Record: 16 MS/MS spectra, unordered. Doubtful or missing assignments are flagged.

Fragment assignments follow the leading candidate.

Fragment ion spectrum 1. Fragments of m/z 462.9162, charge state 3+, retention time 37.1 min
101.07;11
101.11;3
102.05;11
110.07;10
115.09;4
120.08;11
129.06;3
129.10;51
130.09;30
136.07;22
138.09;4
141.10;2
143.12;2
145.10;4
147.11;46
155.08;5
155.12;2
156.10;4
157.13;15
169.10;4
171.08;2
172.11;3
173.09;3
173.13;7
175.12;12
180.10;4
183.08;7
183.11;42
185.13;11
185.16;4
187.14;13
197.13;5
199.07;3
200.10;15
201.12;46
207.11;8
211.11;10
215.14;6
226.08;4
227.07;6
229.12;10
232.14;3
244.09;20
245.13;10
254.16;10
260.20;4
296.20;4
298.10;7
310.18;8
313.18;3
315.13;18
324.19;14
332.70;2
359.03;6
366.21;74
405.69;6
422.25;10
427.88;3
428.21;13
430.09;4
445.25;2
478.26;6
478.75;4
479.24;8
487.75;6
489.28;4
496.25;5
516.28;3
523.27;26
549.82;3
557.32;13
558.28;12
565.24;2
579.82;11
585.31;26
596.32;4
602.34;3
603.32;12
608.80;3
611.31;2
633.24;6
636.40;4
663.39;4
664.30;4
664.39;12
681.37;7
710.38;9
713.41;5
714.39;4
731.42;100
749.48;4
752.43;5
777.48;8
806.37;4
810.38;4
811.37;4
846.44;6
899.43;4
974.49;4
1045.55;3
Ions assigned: 147.11: y1, 310.18: y2, 478.26: y4, 731.42: y6, 366.21: y6^2, 846.44: y7, 974.49: y8, 487.75: y8^2, 523.27: y9^2, 579.82: y10^2, 229.12: b2, 129.10: y1-18, 130.09: y1-17, 714.39: y6-17, 478.75: y8-18^2, 479.24: y8-17^2, 211.11: b2-18, 324.19: b3-18, 102.05: a1, 201.12: a2, 141.10: int PA-28, 157.13: int LA-28, 169.10: int PA, 172.11: int AQ-28, 185.13: int LA, 200.10: int AQ, 244.09: int QD, 254.16: int PR, 313.18: int LAQ, 315.13: int AQD, 422.25: int PRPA, 428.21: int LAQD, 585.31: int PRPAY, 101.07: imm Q, 101.11: imm K, 136.07: imm Y
Peptide call: EVLAQDPRPAYK (99%)

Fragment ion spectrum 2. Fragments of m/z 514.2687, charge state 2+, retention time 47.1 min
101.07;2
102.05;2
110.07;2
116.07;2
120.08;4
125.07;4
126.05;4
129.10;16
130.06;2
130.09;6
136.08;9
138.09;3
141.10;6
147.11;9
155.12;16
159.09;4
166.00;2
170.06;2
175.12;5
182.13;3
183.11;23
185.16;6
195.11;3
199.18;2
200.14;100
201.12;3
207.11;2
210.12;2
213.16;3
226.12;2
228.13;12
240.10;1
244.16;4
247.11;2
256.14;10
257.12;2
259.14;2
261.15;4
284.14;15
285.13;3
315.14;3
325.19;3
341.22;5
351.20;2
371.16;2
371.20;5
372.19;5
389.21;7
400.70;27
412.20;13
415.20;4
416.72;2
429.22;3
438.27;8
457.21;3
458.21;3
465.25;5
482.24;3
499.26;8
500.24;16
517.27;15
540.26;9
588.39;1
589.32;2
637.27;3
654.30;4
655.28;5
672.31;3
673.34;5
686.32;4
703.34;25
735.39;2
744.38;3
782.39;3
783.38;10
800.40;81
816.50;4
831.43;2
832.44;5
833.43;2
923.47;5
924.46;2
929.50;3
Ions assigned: 147.11: y1, 261.15: y2, 389.21: y3, 517.27: y4, 703.34: y5, 800.40: y6, 400.70: y6^2, 228.13: b2, 325.19: b3, 129.10: y1-18, 130.09: y1-17, 371.20: y3-18, 372.19: y3-17, 499.26: y4-18, 500.24: y4-17, 686.32: y5-17, 783.38: y6-17, 210.12: b2-18, 200.14: a2, 256.14: int PW-28, 257.12: int QQ, 284.14: int PW, 315.14: int WQ, 371.16: int QQN, 412.20: int PWQ, 540.26: int PWQQ, 654.30: int PWQQN, 101.07: imm Q, 159.09: imm W
Peptide call: NLPWQQNK (99%)

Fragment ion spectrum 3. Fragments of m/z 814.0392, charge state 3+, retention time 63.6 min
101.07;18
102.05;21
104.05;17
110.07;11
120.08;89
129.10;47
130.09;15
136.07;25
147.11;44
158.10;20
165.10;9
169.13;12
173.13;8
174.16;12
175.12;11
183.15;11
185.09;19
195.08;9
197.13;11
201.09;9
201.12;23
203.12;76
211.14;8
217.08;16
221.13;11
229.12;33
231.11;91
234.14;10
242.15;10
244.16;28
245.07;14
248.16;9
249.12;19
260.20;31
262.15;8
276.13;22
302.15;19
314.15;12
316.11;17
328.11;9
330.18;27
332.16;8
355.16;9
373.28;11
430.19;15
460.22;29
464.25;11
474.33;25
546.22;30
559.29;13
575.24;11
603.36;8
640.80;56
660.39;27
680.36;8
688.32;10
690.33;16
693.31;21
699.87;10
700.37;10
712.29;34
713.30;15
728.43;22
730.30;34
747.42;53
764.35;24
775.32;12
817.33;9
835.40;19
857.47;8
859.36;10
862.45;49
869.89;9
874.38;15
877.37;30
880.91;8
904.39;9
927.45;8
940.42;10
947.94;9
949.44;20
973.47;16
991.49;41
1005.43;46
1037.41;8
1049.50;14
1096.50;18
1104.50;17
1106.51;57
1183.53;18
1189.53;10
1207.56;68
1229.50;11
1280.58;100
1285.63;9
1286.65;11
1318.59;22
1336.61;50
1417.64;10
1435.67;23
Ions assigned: 147.11: y1, 260.20: y2, 373.28: y3, 474.33: y4, 603.36: y5, 660.39: y6, 747.42: y7, 862.45: y8, 991.49: y9, 1106.51: y10, 1207.56: y11, 1336.61: y12, 1435.67: y13, 947.94: y17^2, 231.11: b2, 302.15: b3, 546.22: b5, 730.30: b7, 877.37: b8, 1005.43: b9, 1104.50: b10, 129.10: y1-18, 130.09: y1-17, 973.47: y9-18, 1318.59: y12-18, 1096.50: y20-18^2, 712.29: b7-18, 859.36: b8-18, 203.12: a2, 185.09: int PS, 201.09: int AE, 201.12: int VE-28, 217.08: int TD, 229.12: int VE, 245.07: int ED, 276.13: int FQ, 314.15: int PSF-18, 316.11: int AED, 332.16: int PSF, 460.22: int PSFQ, 101.07: imm Q, 102.05: imm E, 104.05: imm M, 120.08: imm F
Peptide call: MVAEDPSFQVETDEDSGETILK (99%)

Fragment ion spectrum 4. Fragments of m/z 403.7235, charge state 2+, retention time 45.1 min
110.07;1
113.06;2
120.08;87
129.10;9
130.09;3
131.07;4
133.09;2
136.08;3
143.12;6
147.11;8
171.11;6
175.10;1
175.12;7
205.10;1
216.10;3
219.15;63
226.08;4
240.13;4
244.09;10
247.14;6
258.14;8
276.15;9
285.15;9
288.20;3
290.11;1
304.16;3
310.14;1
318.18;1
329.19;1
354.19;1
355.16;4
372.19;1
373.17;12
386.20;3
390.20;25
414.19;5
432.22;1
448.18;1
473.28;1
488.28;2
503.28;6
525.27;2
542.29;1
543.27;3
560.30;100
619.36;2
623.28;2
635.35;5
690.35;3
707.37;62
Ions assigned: 147.11: y1, 276.15: y2, 390.20: y3, 503.28: y4, 560.30: y5, 707.37: y6, 354.19: y6^2, 247.14: b2, 304.16: b3, 129.10: y1-18, 130.09: y1-17, 258.14: y2-18, 372.19: y3-18, 373.17: y3-17, 542.29: y5-18, 543.27: y5-17, 690.35: y6-17, 219.15: a2, 143.12: int GI-28, 171.11: int GI, 205.10: int FG, 216.10: int NE-28, 226.08: int NE-18, 244.09: int NE, 285.15: int GIN, 318.18: int FGI, 414.19: int GINE, 432.22: int FGIN, 120.08: imm F
Peptide call: VFGINEK (99%)

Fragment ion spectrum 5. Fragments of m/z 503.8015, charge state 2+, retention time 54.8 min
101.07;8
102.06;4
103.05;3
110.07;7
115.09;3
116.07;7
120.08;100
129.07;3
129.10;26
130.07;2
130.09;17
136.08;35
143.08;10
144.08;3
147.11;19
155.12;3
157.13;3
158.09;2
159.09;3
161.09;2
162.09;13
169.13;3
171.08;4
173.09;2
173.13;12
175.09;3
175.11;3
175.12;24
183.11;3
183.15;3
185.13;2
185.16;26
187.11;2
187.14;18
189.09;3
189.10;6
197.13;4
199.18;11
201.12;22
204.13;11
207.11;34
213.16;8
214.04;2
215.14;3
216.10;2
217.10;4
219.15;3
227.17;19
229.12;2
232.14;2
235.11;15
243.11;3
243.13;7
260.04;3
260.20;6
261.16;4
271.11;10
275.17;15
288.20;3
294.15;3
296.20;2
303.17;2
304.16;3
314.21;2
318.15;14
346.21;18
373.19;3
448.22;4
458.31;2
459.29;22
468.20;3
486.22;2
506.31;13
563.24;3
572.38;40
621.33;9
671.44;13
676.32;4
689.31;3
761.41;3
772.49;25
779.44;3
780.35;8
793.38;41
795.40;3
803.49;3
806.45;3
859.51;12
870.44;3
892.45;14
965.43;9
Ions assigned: 147.11: y1, 204.13: y2, 275.17: y3, 346.21: y4, 459.29: y5, 572.38: y6, 671.44: y7, 772.49: y8, 859.51: y9, 235.11: b2, 129.10: y1-18, 130.09: y1-17, 187.11: y2-17, 217.10: b2-18, 318.15: b3-18, 207.11: a2, 101.07: int AG-28, 115.09: int AA-28, 129.07: int AG, 143.08: int AA, 157.13: int LA-28, 161.09: int ST-28, 171.08: int ST-18, 173.13: int TV-28, 183.11: int TV-18, 185.13: int LA, 185.16: int VI-28, 189.09: int ST, 199.18: int IL-28, 201.12: int TV, 213.16: int VI, 227.17: int IL, 296.20: int TVI-18, 314.21: int TVI, 120.08: imm F
Peptide call: FSTVILAAGK (99%)

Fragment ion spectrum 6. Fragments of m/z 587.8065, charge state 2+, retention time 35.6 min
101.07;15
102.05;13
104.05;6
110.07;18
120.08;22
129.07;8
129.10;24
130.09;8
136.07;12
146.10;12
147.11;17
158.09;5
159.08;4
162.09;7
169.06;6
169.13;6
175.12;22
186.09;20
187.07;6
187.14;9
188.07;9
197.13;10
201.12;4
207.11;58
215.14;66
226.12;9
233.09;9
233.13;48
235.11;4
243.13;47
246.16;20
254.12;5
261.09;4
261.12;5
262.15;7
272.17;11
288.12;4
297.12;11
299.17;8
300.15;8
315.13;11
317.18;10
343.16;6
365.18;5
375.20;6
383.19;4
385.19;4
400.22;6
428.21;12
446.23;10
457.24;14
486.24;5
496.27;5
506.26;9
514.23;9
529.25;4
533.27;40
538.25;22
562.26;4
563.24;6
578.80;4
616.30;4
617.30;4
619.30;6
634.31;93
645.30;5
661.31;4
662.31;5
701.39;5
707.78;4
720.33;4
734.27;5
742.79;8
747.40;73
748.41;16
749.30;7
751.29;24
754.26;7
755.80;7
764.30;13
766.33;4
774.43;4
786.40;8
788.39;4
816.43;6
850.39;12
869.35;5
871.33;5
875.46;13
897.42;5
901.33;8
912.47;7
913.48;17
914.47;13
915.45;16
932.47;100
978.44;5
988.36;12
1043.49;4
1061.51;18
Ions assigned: 175.12: y1, 246.16: y2, 375.20: y3, 446.23: y4, 533.27: y5, 634.31: y6, 747.40: y7, 875.46: y8, 932.47: y9, 1061.51: y10, 243.13: b2, 300.15: b3, 428.21: b4, 158.09: y1-17, 616.30: y6-18, 914.47: y9-18, 915.45: y9-17, 215.14: a2, 400.22: a4, 578.80: precursor-18^2, 159.08: int SA, 169.06: int EG-18, 186.09: int GQ, 187.07: int EG, 288.12: int SAE, 297.12: int EGQ-18, 299.17: int GQL, 315.13: int EGQ, 101.07: imm Q, 102.05: imm E
Peptide call: LEGQLTSAEAR (99%)

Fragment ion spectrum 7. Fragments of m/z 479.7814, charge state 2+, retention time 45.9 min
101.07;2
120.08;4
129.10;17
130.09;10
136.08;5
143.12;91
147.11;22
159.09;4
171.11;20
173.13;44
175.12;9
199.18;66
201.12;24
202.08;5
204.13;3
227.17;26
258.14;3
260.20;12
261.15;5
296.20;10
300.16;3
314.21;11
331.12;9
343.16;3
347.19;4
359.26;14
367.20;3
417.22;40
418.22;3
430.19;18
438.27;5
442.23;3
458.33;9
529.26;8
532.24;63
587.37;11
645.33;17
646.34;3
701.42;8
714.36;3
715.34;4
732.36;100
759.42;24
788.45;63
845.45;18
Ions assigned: 147.11: y1, 260.20: y2, 359.26: y3, 458.33: y4, 587.37: y5, 701.42: y6, 788.45: y7, 171.11: b2, 258.14: b3, 129.10: y1-18, 130.09: y1-17, 143.12: a2, 331.12: int SNE, 343.16: int NEV, 430.19: int SNEV, 442.23: int NEVV
Peptide call: GLSNEVVLK (99%)

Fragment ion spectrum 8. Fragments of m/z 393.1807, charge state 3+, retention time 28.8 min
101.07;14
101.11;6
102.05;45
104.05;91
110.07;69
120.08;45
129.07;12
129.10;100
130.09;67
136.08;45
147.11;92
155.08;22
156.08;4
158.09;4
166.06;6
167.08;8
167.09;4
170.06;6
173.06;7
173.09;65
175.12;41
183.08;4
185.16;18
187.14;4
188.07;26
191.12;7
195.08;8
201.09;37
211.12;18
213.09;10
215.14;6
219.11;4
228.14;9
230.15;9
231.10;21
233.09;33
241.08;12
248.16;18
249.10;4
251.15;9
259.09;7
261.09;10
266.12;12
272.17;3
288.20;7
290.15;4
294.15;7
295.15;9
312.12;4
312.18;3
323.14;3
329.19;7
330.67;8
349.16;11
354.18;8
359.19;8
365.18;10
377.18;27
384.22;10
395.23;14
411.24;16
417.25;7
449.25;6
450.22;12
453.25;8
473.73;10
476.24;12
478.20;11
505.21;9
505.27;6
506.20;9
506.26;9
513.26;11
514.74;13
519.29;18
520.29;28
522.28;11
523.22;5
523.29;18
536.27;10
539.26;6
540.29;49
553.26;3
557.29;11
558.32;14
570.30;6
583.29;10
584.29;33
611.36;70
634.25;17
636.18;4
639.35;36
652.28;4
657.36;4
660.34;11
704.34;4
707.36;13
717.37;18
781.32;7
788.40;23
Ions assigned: 147.11: y1, 248.16: y2, 395.23: y3, 523.29: y4, 660.34: y5, 330.67: y5^2, 717.37: y6, 359.19: y6^2, 788.40: y7, 261.09: b2, 129.10: y1-18, 130.09: y1-17, 230.15: y2-18, 505.27: y4-18, 506.26: y4-17, 450.22: y8-18^2, 514.74: y9-18^2, 233.09: a2, 266.12: int AGH, 323.14: int GHQ, 377.18: int QFT, 101.07: imm Q, 101.11: imm K, 102.05: imm E, 104.05: imm M, 110.07: imm H, 120.08: imm F
Peptide call: MEEAGHQFTK (99%)

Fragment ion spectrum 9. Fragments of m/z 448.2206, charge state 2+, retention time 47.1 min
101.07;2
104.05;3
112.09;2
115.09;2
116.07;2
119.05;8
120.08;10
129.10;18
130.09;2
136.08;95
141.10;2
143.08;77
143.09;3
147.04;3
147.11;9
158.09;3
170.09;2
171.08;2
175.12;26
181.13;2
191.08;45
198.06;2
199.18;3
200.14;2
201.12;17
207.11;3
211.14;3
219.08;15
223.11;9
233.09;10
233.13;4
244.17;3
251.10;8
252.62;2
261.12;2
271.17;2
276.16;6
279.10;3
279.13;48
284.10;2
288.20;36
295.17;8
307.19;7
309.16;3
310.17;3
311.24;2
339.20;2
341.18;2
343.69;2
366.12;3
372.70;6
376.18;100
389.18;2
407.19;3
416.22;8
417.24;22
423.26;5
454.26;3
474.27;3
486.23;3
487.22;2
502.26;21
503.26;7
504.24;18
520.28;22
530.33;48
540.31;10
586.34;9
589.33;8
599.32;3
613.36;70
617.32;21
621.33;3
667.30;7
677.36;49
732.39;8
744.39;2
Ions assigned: 175.12: y1, 288.20: y2, 417.24: y3, 530.33: y4, 677.36: y5, 219.08: b2, 366.12: b3, 158.09: y1-17, 271.17: y2-17, 613.36: y5-64, 191.08: a2, 416.22: precursor-64^2, 104.05: imm M, 112.09: imm R-17
Peptide call: SMM(ox)IEIR (99%)

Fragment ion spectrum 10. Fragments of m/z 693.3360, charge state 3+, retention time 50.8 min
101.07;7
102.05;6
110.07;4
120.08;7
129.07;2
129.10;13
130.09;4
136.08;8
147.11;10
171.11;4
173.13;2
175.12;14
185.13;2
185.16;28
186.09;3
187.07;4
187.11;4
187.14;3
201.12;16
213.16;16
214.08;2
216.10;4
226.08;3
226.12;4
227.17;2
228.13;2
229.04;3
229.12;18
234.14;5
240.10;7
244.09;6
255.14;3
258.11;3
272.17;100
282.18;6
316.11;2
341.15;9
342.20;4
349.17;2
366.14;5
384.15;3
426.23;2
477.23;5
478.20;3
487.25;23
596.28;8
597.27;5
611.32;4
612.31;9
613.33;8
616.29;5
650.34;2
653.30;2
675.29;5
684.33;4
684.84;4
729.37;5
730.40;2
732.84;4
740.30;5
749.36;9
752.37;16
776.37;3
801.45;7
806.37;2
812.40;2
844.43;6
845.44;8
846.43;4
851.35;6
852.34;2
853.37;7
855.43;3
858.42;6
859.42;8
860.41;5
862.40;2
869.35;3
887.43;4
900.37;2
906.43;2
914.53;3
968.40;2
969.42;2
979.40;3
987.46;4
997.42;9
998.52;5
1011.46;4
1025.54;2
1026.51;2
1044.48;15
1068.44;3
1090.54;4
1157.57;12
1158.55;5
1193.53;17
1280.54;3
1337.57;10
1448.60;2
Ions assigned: 175.12: y1, 272.17: y2, 612.31: y5, 749.36: y6, 1011.46: y8, 684.33: y11^2, 732.84: y12^2, 776.37: y13^2, 213.16: b2, 342.20: b3, 255.14: y2-17, 185.16: a2, 341.15: int PQD, 478.20: int DHPQ, 101.07: imm Q, 102.05: imm E, 110.07: imm H, 120.08: imm F
Peptide call: IVEQGSPQDIFDHPQDPR (99%)

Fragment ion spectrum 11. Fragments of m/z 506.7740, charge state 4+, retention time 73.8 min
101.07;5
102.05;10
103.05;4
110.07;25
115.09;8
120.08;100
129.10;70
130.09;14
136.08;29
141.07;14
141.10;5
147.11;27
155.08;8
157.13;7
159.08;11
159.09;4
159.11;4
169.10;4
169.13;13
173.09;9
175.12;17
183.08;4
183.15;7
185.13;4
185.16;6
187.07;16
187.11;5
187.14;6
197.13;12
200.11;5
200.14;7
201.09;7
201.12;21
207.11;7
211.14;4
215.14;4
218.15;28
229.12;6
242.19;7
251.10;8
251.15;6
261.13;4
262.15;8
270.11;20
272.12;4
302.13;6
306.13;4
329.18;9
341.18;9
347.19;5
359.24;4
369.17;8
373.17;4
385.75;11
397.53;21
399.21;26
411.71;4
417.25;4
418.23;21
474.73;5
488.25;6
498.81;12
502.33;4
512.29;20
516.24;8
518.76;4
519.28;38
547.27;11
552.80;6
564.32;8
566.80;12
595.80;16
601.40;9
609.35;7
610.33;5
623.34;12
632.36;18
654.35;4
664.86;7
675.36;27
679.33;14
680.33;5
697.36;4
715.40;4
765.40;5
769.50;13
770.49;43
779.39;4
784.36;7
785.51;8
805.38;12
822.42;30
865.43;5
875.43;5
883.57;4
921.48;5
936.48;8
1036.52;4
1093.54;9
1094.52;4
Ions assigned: 147.11: y1, 218.15: y2, 347.19: y3, 418.23: y4, 519.28: y5, 632.36: y6, 779.39: y7, 187.07: b2, 936.48: b8, 566.80: b10^2, 623.34: b11^2, 129.10: y1-18, 130.09: y1-17, 200.14: y2-18, 201.12: y2-17, 329.18: y3-18, 715.40: y7-64, 805.38: b7-18, 159.08: a2, 675.36: precursor^3, 272.12: int AEA, 302.13: int TAE, 373.17: int TAEA, 102.05: imm E, 110.07: imm H
Peptide call: ADEELKHLPVLM(ox)ITAEAK (99%)

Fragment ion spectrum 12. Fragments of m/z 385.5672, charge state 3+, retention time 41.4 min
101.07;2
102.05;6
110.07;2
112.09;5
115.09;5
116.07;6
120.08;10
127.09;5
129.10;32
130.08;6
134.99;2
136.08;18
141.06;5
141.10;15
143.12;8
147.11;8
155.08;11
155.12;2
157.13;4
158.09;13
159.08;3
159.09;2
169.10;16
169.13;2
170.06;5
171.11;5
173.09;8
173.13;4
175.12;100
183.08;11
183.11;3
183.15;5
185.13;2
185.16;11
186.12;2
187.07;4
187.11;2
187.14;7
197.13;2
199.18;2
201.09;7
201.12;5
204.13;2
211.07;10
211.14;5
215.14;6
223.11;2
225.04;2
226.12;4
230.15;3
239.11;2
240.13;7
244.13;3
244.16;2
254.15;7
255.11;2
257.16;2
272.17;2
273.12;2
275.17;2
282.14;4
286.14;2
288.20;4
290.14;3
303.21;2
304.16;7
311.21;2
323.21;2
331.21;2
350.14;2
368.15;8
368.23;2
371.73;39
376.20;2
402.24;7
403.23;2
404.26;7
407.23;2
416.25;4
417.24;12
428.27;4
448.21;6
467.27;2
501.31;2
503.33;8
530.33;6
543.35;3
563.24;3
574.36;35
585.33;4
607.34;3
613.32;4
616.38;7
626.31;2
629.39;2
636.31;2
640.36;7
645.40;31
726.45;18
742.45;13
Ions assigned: 175.12: y1, 303.21: y2, 404.26: y3, 503.33: y4, 574.36: y5, 645.40: y6, 323.21: y6^2, 742.45: y7, 371.73: y7^2, 428.27: y8^2, 201.09: b2, 158.09: y1-17, 183.08: b2-18, 282.14: b3-18, 102.05: a1, 173.09: a2, 141.10: int PA-28, 143.12: int AV-28, 169.10: int PA, 171.11: int AV, 173.13: int VT-28, 183.11: int VT-18, 183.15: int LP-28, 201.12: int VT, 211.14: int LP, 230.15: int TK, 240.13: int PAA, 112.09: imm R-17
Peptide call: EAVLPAAVTKR (99%)

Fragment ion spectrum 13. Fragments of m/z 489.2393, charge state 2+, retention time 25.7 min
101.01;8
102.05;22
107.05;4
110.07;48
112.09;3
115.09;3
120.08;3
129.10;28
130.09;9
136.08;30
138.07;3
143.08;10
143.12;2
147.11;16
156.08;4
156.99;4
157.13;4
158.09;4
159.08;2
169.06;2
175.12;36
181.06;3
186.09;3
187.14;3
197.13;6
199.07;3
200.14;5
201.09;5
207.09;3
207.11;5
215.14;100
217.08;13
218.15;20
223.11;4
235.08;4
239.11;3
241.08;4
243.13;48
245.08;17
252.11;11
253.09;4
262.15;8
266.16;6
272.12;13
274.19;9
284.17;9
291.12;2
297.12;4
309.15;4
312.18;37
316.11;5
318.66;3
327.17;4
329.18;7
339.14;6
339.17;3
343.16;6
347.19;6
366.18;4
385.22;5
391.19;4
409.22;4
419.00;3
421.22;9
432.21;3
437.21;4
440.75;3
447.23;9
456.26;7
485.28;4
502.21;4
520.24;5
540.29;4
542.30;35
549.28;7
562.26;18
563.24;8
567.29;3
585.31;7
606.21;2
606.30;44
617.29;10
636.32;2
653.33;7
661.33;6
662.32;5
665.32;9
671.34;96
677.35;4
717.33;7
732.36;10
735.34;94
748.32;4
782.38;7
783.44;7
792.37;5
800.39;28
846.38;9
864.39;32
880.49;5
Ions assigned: 175.12: y1, 274.19: y2, 421.22: y3, 549.28: y4, 606.30: y5, 735.34: y6, 864.39: y7, 243.13: b2, 158.09: y1-17, 485.28: y4-64, 542.30: y5-64, 671.34: y6-64, 717.33: y6-18, 800.39: y7-64, 846.38: y7-18, 215.14: a2, 316.11: int EEG, 102.05: imm E, 112.09: imm R-17
Peptide call: LEEGQM(ox)VR (99%)

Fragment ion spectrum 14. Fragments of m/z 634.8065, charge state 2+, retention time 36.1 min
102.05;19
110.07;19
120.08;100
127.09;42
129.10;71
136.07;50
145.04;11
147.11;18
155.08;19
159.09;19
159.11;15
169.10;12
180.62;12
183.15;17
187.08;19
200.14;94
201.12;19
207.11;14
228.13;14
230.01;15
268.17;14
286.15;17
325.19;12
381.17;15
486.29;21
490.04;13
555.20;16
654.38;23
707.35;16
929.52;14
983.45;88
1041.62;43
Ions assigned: no ion series assigned
Peptide call: not identified

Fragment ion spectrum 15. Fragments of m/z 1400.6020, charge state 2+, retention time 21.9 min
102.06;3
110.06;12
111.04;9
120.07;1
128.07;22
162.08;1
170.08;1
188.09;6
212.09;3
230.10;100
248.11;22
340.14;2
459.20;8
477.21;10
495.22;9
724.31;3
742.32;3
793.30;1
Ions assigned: no ion series assigned
Peptide call: none found

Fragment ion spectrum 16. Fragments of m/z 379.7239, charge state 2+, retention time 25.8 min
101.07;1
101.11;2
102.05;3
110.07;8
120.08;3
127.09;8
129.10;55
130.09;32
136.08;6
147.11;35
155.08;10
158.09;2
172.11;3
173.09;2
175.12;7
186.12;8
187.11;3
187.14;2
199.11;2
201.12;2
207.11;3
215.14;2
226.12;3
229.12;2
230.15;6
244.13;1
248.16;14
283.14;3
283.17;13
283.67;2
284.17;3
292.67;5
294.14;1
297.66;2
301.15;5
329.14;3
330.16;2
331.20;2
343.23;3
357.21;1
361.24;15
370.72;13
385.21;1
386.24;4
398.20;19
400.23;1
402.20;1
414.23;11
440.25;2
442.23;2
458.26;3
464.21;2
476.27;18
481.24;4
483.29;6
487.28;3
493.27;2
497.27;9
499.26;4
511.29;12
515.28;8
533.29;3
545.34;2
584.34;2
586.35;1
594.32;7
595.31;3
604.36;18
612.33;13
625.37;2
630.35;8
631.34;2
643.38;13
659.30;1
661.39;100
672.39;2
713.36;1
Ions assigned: no ion series assigned
Peptide call: none found

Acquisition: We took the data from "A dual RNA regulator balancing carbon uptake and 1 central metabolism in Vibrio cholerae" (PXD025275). The sample was taken from Vibrio cholerae O1 biovar El Tor str. N16961. Co-immunoprecipitation proteomics to identify proteins binding the small protein VcdP in Vibrio cholerae. Wild-type cells carrying an empty vector control or a SPA-tagged VcdP over-expression plasmid were pulled down with anti-FLAG antibody, in three replicates each. Recorded for this sample: material: cell lysate immunoprecipitate; genotype: wild type with SPA-tagged vcdP over-expression plasmid; treatment: anti-FLAG pull-down; medium: LB; time: mid-log phase. Digestion was done with trypsin. Instrument and fragmentation method: Q Exactive Plus, HCD.